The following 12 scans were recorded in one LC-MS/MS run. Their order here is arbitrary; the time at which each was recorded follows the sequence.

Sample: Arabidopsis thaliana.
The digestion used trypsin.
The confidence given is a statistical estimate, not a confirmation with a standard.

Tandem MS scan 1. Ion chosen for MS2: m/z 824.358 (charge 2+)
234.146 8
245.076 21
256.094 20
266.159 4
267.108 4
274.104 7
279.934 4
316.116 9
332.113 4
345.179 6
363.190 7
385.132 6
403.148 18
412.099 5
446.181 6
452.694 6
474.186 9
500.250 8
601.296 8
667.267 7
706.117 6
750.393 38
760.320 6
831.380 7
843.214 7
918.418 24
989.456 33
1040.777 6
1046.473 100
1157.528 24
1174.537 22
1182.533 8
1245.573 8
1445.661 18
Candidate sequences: {"ASDEAQGASETTHESK": 0.99}
Assigned peaks:
234.146 8 y2
245.076 21 DE internal
256.094 20 b3-H2O
266.159 4 ?
267.108 4 HE internal
274.104 7 b3
279.934 4 ?
316.116 9 DEA internal
332.113 4 SDE internal
345.179 6 y3-H2O
363.190 7 y3
385.132 6 b4-H2O
403.148 18 b4
412.099 5 ?
446.181 6 ?
452.694 6 ?
474.186 9 b5
500.250 8 y4
601.296 8 y5
667.267 7 ?
706.117 6 ?
750.393 38 ?
760.320 6 ?
831.380 7 y7
843.214 7 ?
918.418 24 y8
989.456 33 y9
1040.777 6 ?
1046.473 100 y10
1157.528 24 ?
1174.537 22 y11
1182.533 8 ?
1245.573 8 y12
1445.661 18 ?
Eluted at 26.0 min

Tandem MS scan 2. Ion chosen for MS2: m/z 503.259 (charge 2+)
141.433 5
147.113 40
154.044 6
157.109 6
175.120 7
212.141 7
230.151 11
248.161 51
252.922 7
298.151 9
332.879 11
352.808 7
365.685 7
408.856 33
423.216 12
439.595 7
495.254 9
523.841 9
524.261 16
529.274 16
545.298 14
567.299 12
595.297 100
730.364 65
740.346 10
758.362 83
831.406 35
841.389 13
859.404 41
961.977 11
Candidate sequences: {"RHETAYTK": 0.98}
Assigned peaks:
141.433 5 ?
147.113 40 y1
154.044 6 ?
157.109 6 ?
175.120 7 ?
212.141 7 ?
230.151 11 y2-H2O
248.161 51 y2
252.922 7 ?
298.151 9 b5++
332.879 11 ?
352.808 7 ?
365.685 7 ?
408.856 33 ?
423.216 12 b3
439.595 7 ?
495.254 9 ?
523.841 9 ?
524.261 16 b4
529.274 16 ?
545.298 14 ?
567.299 12 a5
595.297 100 b5
730.364 65 a6
740.346 10 b6-H2O
758.362 83 b6
831.406 35 y7-H2O
841.389 13 b7-H2O
859.404 41 b7
961.977 11 ?
Eluted at 25.2 min

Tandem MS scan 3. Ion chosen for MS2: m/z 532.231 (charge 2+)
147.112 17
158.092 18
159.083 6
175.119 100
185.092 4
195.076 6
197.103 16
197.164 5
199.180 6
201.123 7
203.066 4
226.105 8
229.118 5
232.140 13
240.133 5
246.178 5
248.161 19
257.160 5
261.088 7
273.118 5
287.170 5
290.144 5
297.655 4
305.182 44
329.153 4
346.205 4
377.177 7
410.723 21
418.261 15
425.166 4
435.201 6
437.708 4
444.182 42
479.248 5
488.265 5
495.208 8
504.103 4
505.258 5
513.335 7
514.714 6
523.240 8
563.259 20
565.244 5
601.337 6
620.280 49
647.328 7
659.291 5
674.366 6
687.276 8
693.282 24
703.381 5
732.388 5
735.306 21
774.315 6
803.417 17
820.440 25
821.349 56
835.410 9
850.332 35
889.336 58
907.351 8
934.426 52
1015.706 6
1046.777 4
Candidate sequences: {"GRDDGWSDR": 0.99}
Assigned peaks:
147.112 17 ?
158.092 18 y1-NH3
159.083 6 ?
175.119 100 y1
185.092 4 ?
195.076 6 ?
197.103 16 b2-NH3
197.164 5 ?
199.180 6 ?
201.123 7 ?
203.066 4 SD internal
226.105 8 ?
229.118 5 ?
232.140 13 ?
240.133 5 ?
246.178 5 ?
248.161 19 ?
257.160 5 ?
261.088 7 ?
273.118 5 y2-NH3
287.170 5 ?
290.144 5 y2
297.655 4 ?
305.182 44 ?
329.153 4 b3
346.205 4 ?
377.177 7 y3
410.723 21 ?
418.261 15 ?
425.166 4 ?
435.201 6 ?
437.708 4 ?
444.182 42 b4
479.248 5 ?
488.265 5 ?
495.208 8 y8-NH3++
504.103 4 ?
505.258 5 ?
513.335 7 ?
514.714 6 ?
523.240 8 ?
563.259 20 y4
565.244 5 ?
601.337 6 ?
620.280 49 y5
647.328 7 ?
659.291 5 a6
674.366 6 ?
687.276 8 b6
693.282 24 ?
703.381 5 ?
732.388 5 ?
735.306 21 y6
774.315 6 b7
803.417 17 ?
820.440 25 ?
821.349 56 ?
835.410 9 ?
850.332 35 y7
889.336 58 b8
907.351 8 ?
934.426 52 ?
1015.706 6 ?
1046.777 4 ?
Eluted at 28.9 min

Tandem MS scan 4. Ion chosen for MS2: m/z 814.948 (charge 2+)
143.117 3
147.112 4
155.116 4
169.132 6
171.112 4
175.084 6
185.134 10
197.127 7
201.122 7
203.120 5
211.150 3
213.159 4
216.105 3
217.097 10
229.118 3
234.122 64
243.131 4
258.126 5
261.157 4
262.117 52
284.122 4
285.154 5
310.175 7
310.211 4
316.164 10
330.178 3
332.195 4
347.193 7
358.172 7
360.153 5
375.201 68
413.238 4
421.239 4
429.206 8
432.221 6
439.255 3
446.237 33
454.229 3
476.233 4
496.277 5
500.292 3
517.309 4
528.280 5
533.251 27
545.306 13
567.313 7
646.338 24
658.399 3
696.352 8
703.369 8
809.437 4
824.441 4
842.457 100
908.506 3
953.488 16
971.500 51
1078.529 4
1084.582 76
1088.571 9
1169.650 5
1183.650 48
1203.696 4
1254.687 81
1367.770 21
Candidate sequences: {"NFIAVLEPVIGEAEK": 0.99}
Assigned peaks:
143.117 3 AV-CO internal
147.112 4 y1
155.116 4 ?
169.132 6 PV-CO internal
171.112 4 AV internal
175.084 6 ?
185.134 10 ?
197.127 7 PV internal
201.122 7 ?
203.120 5 ?
211.150 3 ?
213.159 4 VL internal
216.105 3 ?
217.097 10 ?
229.118 3 ?
234.122 64 a2
243.131 4 LE internal
258.126 5 ?
261.157 4 FI internal
262.117 52 b2
284.122 4 ?
285.154 5 ?
310.175 7 ?
310.211 4 PVI internal
316.164 10 ?
330.178 3 ?
332.195 4 FIA internal
347.193 7 y3
358.172 7 b3-NH3
360.153 5 ?
375.201 68 b3
413.238 4 AVLE internal
421.239 4 ?
429.206 8 b4-NH3
432.221 6 ?
439.255 3 VLEP internal
446.237 33 b4
454.229 3 ?
476.233 4 y4
496.277 5 PVIGE internal
500.292 3 ?
517.309 4 a5
528.280 5 b5-NH3
533.251 27 y5
545.306 13 b5
567.313 7 PVIGEA internal
646.338 24 y6
658.399 3 ?
696.352 8 ?
703.369 8 ?
809.437 4 ?
824.441 4 y8-H2O
842.457 100 y8
908.506 3 ?
953.488 16 y9-H2O
971.500 51 y9
1078.529 4 ?
1084.582 76 y10
1088.571 9 ?
1169.650 5 ?
1183.650 48 y11
1203.696 4 ?
1254.687 81 y12
1367.770 21 y13
Eluted at 44.9 min

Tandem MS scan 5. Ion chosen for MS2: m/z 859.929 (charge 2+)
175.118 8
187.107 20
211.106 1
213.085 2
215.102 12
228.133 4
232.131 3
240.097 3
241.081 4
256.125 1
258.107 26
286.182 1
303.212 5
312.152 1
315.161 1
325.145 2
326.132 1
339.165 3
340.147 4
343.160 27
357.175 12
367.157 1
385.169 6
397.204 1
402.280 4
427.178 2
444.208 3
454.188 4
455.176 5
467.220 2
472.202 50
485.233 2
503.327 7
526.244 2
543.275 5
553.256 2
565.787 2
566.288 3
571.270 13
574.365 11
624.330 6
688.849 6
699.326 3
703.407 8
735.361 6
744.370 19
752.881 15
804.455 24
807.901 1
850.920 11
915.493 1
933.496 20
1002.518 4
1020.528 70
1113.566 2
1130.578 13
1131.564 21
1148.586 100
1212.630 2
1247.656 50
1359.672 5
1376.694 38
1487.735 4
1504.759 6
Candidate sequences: {"DVQEVQSETEATVKR": 0.99}
Assigned peaks:
175.118 8 y1
187.107 20 a2
211.106 1 ?
213.085 2 ?
215.102 12 b2
228.133 4 VQ internal
232.131 3 ?
240.097 3 QE-H2O internal
241.081 4 ?
256.125 1 ?
258.107 26 QE internal
286.182 1 y2-NH3
303.212 5 y2
312.152 1 ?
315.161 1 a3
325.145 2 ?
326.132 1 b3-NH3
339.165 3 VQE-H2O internal
340.147 4 ?
343.160 27 b3
357.175 12 VQE internal
367.157 1 ?
385.169 6 ?
397.204 1 ?
402.280 4 y3
427.178 2 ?
444.208 3 a4
454.188 4 b4-H2O
455.176 5 b4-NH3
467.220 2 ?
472.202 50 b4
485.233 2 QEVQ internal
503.327 7 y4
526.244 2 ?
543.275 5 a5
553.256 2 b5-H2O
565.787 2 y10-H2O++
566.288 3 y10-NH3++
571.270 13 b5
574.365 11 y5
624.330 6 y11++
688.849 6 y12++
699.326 3 b6
703.407 8 y6
735.361 6 ?
744.370 19 y13-NH3++
752.881 15 y13++
804.455 24 y7
807.901 1 ?
850.920 11 p-H2O++
915.493 1 y8-H2O
933.496 20 y8
1002.518 4 y9-H2O
1020.528 70 y9
1113.566 2 ?
1130.578 13 y10-H2O
1131.564 21 y10-NH3
1148.586 100 y10
1212.630 2 ?
1247.656 50 y11
1359.672 5 y12-NH3
1376.694 38 y12
1487.735 4 y13-NH3
1504.759 6 y13
Eluted at 33.3 min

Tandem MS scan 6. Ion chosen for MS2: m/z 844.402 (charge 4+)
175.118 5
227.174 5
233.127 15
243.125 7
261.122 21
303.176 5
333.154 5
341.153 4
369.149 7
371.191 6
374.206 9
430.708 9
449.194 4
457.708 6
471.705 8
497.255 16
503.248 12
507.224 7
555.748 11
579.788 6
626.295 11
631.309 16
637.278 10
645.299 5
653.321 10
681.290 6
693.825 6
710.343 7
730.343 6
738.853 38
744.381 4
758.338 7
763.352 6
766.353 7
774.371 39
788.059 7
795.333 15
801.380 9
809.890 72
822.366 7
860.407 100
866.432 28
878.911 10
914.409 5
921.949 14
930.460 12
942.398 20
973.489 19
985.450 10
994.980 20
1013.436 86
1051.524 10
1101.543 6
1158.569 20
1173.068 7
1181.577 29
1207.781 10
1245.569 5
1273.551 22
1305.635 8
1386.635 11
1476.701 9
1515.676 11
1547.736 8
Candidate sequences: {"SSGHPSQNFAPYIEQLAAGNFGQLPHEGHQR": 0.99}
Assigned peaks:
175.118 5 y1
227.174 5 ?
233.127 15 PY-CO internal
243.125 7 ?
261.122 21 PY internal
303.176 5 y2
333.154 5 NFA internal
341.153 4 b7++
369.149 7 b4
371.191 6 IEQ internal
374.206 9 PYI internal
430.708 9 y7++
449.194 4 ?
457.708 6 ?
471.705 8 b9++
497.255 16 y4
503.248 12 PYIE internal
507.224 7 b10++
555.748 11 b11++
579.788 6 y10++
626.295 11 y5
631.309 16 PYIEQ internal
637.278 10 b12++
645.299 5 PSQNFA internal
653.321 10 y11++
681.290 6 b7
693.825 6 b13++
710.343 7 y12++
730.343 6 y13-NH3++
738.853 38 y13++
744.381 4 ?
758.338 7 b14++
763.352 6 y6
766.353 7 ?
774.371 39 y14++
788.059 7 y21+++
795.333 15 b8
801.380 9 y15-NH3++
809.890 72 y15++
822.366 7 b15++
860.407 100 y7
866.432 28 y16++
878.911 10 b16++
914.409 5 a9
921.949 14 y17-NH3++
930.460 12 y17++
942.398 20 b9
973.489 19 y8
985.450 10 ?
994.980 20 y18++
1013.436 86 b10
1051.524 10 y19++
1101.543 6 y9
1158.569 20 y10
1173.068 7 y21-NH3++
1181.577 29 y21++
1207.781 10 ?
1245.569 5 ?
1273.551 22 b12
1305.635 8 y11
1386.635 11 b13
1476.701 9 y13
1515.676 11 b14
1547.736 8 y14
Eluted at 42.6 min

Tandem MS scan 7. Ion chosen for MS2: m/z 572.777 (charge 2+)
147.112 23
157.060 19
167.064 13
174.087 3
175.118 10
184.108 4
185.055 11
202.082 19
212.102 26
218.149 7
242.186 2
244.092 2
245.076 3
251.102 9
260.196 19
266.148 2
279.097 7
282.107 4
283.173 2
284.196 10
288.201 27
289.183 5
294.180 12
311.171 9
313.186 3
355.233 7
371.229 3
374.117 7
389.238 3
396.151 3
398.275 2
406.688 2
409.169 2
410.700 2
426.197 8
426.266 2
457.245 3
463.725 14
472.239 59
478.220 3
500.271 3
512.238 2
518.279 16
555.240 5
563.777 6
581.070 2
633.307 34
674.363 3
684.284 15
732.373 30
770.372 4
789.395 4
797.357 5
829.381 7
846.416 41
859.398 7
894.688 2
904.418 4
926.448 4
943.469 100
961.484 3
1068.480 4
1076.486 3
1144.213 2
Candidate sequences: {"SNPNVDEELK": 0.99}
Assigned peaks:
147.112 23 y1
157.060 19 ?
167.064 13 ?
174.087 3 a2
175.118 10 ?
184.108 4 NP-CO internal
185.055 11 b2-NH3
202.082 19 b2
212.102 26 NP internal
218.149 7 ?
242.186 2 y2-H2O
244.092 2 ?
245.076 3 DE internal
251.102 9 ?
260.196 19 y2
266.148 2 ?
279.097 7 ?
282.107 4 b3-NH3
283.173 2 ?
284.196 10 ?
288.201 27 ?
289.183 5 ?
294.180 12 ?
311.171 9 PNV internal
313.186 3 ?
355.233 7 ?
371.229 3 y3-H2O
374.117 7 DEE internal
389.238 3 y3
396.151 3 b4-NH3
398.275 2 ?
406.688 2 ?
409.169 2 ?
410.700 2 ?
426.197 8 PNVD internal
426.266 2 ?
457.245 3 ?
463.725 14 y8-NH3++
472.239 59 y8++
478.220 3 ?
500.271 3 y4-H2O
512.238 2 ?
518.279 16 y4
555.240 5 PNVDE internal
563.777 6 ?
581.070 2 ?
633.307 34 y5
674.363 3 ?
684.284 15 PNVDEE internal
732.373 30 y6
770.372 4 ?
789.395 4 ?
797.357 5 ?
829.381 7 ?
846.416 41 y7
859.398 7 ?
894.688 2 ?
904.418 4 ?
926.448 4 y8-NH3
943.469 100 y8
961.484 3 ?
1068.480 4 ?
1076.486 3 ?
1144.213 2 ?
Eluted at 32.6 min

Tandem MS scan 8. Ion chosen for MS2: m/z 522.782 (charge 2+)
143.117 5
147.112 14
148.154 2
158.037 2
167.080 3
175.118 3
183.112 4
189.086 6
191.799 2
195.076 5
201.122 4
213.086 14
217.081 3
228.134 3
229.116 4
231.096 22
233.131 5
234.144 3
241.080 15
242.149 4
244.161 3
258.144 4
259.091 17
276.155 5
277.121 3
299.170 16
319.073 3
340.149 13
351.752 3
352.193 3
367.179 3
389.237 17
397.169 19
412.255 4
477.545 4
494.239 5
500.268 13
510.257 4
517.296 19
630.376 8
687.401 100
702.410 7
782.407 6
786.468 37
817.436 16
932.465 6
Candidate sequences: {"EEVGLQLEK": 0.99}
Assigned peaks:
143.117 5 ?
147.112 14 y1
148.154 2 ?
158.037 2 ?
167.080 3 ?
175.118 3 ?
183.112 4 ?
189.086 6 ?
191.799 2 ?
195.076 5 ?
201.122 4 EV-CO internal
213.086 14 ?
217.081 3 ?
228.134 3 ?
229.116 4 EV internal
231.096 22 a2
233.131 5 ?
234.144 3 ?
241.080 15 b2-H2O
242.149 4 LQ internal
244.161 3 ?
258.144 4 y2-H2O
259.091 17 b2
276.155 5 y2
277.121 3 ?
299.170 16 GLQ internal
319.073 3 ?
340.149 13 b3-H2O
351.752 3 ?
352.193 3 ?
367.179 3 ?
389.237 17 y3
397.169 19 b4-H2O
412.255 4 GLQL internal
477.545 4 ?
494.239 5 ?
500.268 13 y4-NH3
510.257 4 b5-H2O
517.296 19 y4
630.376 8 y5
687.401 100 y6
702.410 7 ?
782.407 6 ?
786.468 37 y7
817.436 16 ?
932.465 6 ?
Eluted at 37.5 min

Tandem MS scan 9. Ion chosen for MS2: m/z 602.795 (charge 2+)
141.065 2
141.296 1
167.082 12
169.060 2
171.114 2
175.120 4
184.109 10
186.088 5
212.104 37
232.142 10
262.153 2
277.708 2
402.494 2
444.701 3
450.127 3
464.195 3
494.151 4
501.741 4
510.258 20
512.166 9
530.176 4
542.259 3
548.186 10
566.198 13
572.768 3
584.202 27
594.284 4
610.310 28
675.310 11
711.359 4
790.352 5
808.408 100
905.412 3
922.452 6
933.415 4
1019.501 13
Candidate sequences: {"ANPNPTPNHSR": 0.99}
Assigned peaks:
141.065 2 ?
141.296 1 ?
167.082 12 ?
169.060 2 b2-NH3
171.114 2 ?
175.120 4 y1
184.109 10 NP-CO internal
186.088 5 b2
212.104 37 NP internal
232.142 10 ?
262.153 2 y2
277.708 2 ?
402.494 2 ?
444.701 3 ?
450.127 3 ?
464.195 3 ?
494.151 4 ?
501.741 4 y9-NH3++
510.258 20 y9++
512.166 9 ?
530.176 4 ?
542.259 3 ?
548.186 10 ?
566.198 13 ?
572.768 3 ?
584.202 27 ?
594.284 4 p-NH3++
610.310 28 y5
675.310 11 b7-NH3
711.359 4 y6
790.352 5 ?
808.408 100 y7
905.412 3 ?
922.452 6 y8
933.415 4 ?
1019.501 13 y9
Eluted at 26.0 min

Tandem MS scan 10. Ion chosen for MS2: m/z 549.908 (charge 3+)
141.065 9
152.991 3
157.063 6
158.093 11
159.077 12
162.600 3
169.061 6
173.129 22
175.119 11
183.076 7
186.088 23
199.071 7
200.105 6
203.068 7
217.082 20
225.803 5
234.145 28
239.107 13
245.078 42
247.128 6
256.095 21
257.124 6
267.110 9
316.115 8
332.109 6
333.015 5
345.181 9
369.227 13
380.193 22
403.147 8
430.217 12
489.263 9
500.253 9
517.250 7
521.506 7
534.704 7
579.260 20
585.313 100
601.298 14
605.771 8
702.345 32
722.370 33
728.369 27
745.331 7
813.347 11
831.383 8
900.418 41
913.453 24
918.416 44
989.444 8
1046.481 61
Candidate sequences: {"ASDEAQGASETTHESK": 0.99}
Assigned peaks:
141.065 9 b2-H2O
152.991 3 ?
157.063 6 ?
158.093 11 ?
159.077 12 b2
162.600 3 ?
169.061 6 ?
173.129 22 ?
175.119 11 ?
183.076 7 ?
186.088 23 ?
199.071 7 ?
200.105 6 ?
203.068 7 ?
217.082 20 ?
225.803 5 ?
234.145 28 y2
239.107 13 ?
245.078 42 ?
247.128 6 ?
256.095 21 b3-H2O
257.124 6 AQG internal
267.110 9 ?
316.115 8 DEA internal
332.109 6 SDE internal
333.015 5 ?
345.181 9 y3-H2O
369.227 13 ?
380.193 22 ?
403.147 8 b4
430.217 12 ?
489.263 9 ?
500.253 9 y4
517.250 7 ?
521.506 7 ?
534.704 7 ?
579.260 20 y11-NH3++
585.313 100 ?
601.298 14 y5
605.771 8 ?
702.345 32 y6
722.370 33 ?
728.369 27 ?
745.331 7 y14++
813.347 11 ?
831.383 8 y7
900.418 41 y8-H2O
913.453 24 ?
918.416 44 y8
989.444 8 y9
1046.481 61 y10
Eluted at 26.0 min

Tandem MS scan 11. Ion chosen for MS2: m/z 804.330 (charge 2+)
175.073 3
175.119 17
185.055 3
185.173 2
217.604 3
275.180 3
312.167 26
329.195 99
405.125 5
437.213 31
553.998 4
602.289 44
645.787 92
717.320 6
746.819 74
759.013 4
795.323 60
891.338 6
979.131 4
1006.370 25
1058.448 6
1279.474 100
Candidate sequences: {"DSDSQSDRDSGEPGR": 0.99}
Assigned peaks:
175.073 3 a2
175.119 17 y1
185.055 3 b2-H2O
185.173 2 ?
217.604 3 ?
275.180 3 ?
312.167 26 y3-NH3
329.195 99 y3
405.125 5 b4
437.213 31 y8++
553.998 4 ?
602.289 44 y6
645.787 92 y12++
717.320 6 y7
746.819 74 y14++
759.013 4 ?
795.323 60 p-H2O++
891.338 6 b8
979.131 4 ?
1006.370 25 b9
1058.448 6 y10-NH3
1279.474 100 b12
Eluted at 25.6 min

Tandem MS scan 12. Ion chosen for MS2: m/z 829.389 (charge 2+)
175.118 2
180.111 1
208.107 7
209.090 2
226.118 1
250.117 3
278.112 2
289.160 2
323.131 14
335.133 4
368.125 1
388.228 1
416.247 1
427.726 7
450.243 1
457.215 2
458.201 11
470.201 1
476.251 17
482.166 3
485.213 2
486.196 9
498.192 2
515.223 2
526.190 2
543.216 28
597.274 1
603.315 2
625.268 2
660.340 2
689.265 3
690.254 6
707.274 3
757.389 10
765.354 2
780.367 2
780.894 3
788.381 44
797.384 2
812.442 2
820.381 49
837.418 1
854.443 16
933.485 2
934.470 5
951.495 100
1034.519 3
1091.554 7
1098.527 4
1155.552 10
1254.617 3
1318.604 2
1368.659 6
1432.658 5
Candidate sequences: {"QPNYGM[Oxidation]PPPGSQVNR": 0.99}
Assigned peaks:
175.118 2 y1
180.111 1 ?
208.107 7 b2-H2O
209.090 2 b2-NH3
226.118 1 b2
250.117 3 NY-CO internal
278.112 2 NY internal
289.160 2 y2
323.131 14 b3-NH3
335.133 4 NYG internal
368.125 1 YGM[Oxidation] internal
388.228 1 y3
416.247 1 ?
427.726 7 y8++
450.243 1 ?
457.215 2 ?
458.201 11 ?
470.201 1 ?
476.251 17 y9++
482.166 3 NYGM[Oxidation] internal
485.213 2 b4-H2O
486.196 9 b4-NH3
498.192 2 ?
515.223 2 ?
526.190 2 ?
543.216 28 b5-NH3
597.274 1 ?
603.315 2 y5
625.268 2 ?
660.340 2 y6
689.265 3 b6-H2O
690.254 6 b6-NH3
707.274 3 b6
757.389 10 y7
765.354 2 y14++
780.367 2 ?
780.894 3 ?
788.381 44 ?
797.384 2 p-CH4SO++
812.442 2 ?
820.381 49 p-H2O++
837.418 1 y8-NH3
854.443 16 y8
933.485 2 y9-H2O
934.470 5 y9-NH3
951.495 100 y9
1034.519 3 ?
1091.554 7 y11-CH4SO
1098.527 4 y10
1155.552 10 y11
1254.617 3 y12-CH4SO
1318.604 2 y12
1368.659 6 y13-CH4SO
1432.658 5 y13
Eluted at 32.2 min